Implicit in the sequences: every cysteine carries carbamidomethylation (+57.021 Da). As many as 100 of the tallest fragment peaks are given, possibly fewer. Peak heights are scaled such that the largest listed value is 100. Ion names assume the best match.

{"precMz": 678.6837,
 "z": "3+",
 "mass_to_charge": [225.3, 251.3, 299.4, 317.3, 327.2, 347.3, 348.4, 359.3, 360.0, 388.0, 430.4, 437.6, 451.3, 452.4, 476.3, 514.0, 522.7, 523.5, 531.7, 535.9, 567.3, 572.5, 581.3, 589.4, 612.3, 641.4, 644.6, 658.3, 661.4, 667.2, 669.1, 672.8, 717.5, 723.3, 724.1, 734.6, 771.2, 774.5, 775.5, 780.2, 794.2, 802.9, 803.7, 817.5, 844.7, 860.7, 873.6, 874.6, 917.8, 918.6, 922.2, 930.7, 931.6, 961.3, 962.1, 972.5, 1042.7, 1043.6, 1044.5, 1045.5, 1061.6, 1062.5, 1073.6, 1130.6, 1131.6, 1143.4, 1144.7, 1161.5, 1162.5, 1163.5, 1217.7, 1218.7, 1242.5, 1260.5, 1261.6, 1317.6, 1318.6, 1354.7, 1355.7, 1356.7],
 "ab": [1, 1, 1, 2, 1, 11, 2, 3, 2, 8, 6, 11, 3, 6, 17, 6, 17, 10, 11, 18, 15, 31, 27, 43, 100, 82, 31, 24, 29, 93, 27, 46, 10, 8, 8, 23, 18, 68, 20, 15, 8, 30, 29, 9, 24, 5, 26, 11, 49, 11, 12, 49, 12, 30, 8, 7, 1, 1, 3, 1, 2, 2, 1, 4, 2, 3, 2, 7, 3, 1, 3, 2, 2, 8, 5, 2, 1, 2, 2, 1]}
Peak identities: 347.3 y3; 476.3 y4; 589.4 y5; 717.5 y6; 359.3 y6^2; 774.5 y7; 873.6 y8; 437.6 y8^2; 972.5 y9; 1130.6 y11; 1217.7 y12; 1354.7 y13; 734.6 y14^2; 802.9 y15^2; 535.9 y15^3; 860.7 y16^2; 917.8 y18^2; 612.3 y18^3; 961.3 y19^2; 641.4 y19^3; 430.4 b5; 567.3 b6; 817.5 b8; 1062.5 b11; 531.7 b11^2; 1161.5 b12; 581.3 b12^2; 1317.6 b14; 723.3 b15^2; 780.2 b16^2; 844.7 b17^2; 930.7 b19^2; 669.1 y13-H2O^2; 1044.5 b11-H2O; 522.7 b11-H2O^2; 572.5 b12-H2O^2; 771.2 b16-H2O^2; 672.8 parent-H2O^3; 775.5 y7+i; 874.6 y8+i; 1045.5 b11-H2O+i; 1131.6 y11+i; 1162.5 b12+i; 1218.7 y12+i; 1318.6 b14+i
Match: LSGGDHLHSGTVVGKLEGDR (99%)
Mods: none; Theoretical neutral mass: 2033.0290 Da; Precursor error: +0.1 ppm; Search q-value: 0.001; Source protein: Ribulose bisphosphate carboxylase large chain (cbbL, Q44176); Order taken from the database: G10-T11, G18-D19

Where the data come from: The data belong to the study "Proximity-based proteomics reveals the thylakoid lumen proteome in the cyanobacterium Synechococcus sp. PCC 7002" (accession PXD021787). The study's record names Synechococcus sp. and Picosynechococcus sp. PCC 7002. Sample conditions: strain: PCC 7002; material: cells; medium: A+ medium, 37 °C, continuous light; treatment: biotin-phenol 2.5 mM 30 min then H2O2 10 mM 1 min (APEX2 labelling); extract: streptavidin enrichment of biotinylated proteins, on-bead trypsin digest. Proteolysis: trypsin. The mass spectrometer was Q Exactive HF-X. MS2 resolution: low (0.5 m/z tolerance).